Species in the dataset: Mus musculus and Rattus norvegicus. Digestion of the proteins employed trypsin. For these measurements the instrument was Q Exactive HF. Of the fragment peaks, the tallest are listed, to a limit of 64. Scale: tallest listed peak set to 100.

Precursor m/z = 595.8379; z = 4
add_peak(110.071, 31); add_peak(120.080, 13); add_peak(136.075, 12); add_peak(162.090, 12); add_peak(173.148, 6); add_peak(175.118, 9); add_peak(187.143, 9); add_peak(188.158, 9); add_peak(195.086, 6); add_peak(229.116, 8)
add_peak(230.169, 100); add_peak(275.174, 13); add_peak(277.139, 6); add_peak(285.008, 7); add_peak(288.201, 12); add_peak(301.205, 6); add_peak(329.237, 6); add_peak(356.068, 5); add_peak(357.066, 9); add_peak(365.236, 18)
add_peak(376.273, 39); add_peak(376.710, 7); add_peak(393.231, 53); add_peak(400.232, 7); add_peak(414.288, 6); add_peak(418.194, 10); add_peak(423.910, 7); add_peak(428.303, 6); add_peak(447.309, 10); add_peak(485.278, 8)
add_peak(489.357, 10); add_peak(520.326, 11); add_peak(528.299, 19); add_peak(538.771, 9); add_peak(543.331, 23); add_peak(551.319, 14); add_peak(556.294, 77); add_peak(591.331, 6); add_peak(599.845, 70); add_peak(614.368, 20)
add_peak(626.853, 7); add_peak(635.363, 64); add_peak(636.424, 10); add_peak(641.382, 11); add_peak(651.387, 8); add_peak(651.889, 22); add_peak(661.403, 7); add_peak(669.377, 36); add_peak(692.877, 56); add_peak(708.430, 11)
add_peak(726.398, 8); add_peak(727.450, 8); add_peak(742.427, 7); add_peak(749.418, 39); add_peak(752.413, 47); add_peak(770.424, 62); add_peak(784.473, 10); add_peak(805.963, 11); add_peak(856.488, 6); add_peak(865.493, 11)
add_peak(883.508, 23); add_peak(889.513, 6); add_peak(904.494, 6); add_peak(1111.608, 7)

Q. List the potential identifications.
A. (tmt)-YYITIIDAPGHRDFIK(tmt) [very high]

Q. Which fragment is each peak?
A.
110.071 → imm H
120.080 → imm F
136.075 → imm Y
195.086 → int. GH
229.116 → int. ID
230.169 → intact tag
365.236 → a1
376.273 → y1
393.231 → b1
400.232 → y8^3
423.910 → y9^3
489.357 → y2
528.299 → a2
551.319 → y7^2
556.294 → b2
591.331 → prec-H2O^4
599.845 → y8^2
626.853 → y9-NH3^2
635.363 → y9^2
636.424 → y3
641.382 → a3
669.377 → b3
692.877 → y10^2
742.427 → a4
749.418 → y11^2
752.413 → b4-H2O
770.424 → b4
805.963 → y12^2
856.488 → y13^2
865.493 → b5-H2O
883.508 → b5
1111.608 → b7

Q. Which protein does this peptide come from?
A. Elongation factor 1-alpha 2 (Eef1a2, P62631, Mus musculus), residues 85 to 100 (not unique: other genes encoding it, 1).